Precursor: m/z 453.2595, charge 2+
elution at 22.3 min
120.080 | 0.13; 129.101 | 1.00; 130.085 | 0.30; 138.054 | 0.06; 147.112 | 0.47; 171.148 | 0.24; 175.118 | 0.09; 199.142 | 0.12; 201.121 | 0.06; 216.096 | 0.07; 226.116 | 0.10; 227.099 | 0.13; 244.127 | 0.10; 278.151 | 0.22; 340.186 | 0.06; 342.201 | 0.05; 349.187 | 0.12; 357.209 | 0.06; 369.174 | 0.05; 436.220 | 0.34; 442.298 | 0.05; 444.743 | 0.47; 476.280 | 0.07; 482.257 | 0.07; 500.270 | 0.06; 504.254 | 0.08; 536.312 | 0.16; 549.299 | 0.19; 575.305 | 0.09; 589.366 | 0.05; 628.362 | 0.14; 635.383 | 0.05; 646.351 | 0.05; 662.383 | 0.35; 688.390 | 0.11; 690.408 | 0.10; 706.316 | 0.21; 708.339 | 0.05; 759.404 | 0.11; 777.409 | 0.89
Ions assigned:
147.112 → y1 +K
278.151 → y2 +M
349.187 → y3 +A
436.220 → y4 +S
549.299 → y5 +I
662.383 → y6 +L
777.409 → y7 +D
244.127 → b2 +KD
357.209 → b3 +L
628.362 → b6 +ISA
759.404 → b7 +M
129.101 → y1-H2O
130.085 → y1-NH3
226.116 → b2-H2O
227.099 → b2-NH3
340.186 → b3-NH3
444.743 → prec-NH3++
201.121 → internal IS
342.201 → internal DLI
Plausible peptides:
  KDLISAMK - secure
Calculated mass: 904.5052 Da | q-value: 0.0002 | Protein match: Protein Jade-3 (JADE3, Q92613) | Stretches of unproven order: none

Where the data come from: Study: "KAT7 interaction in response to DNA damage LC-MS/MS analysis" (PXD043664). The specimen is from Homo sapiens. Experimental condition: strain: HCT116; material: cells, KAT7 immunoprecipitate; extract: anti-KAT7 immunoprecipitation. Proteolysis was carried out with trypsin. How were the spectra acquired? On Orbitrap Exploris 480, using HCD.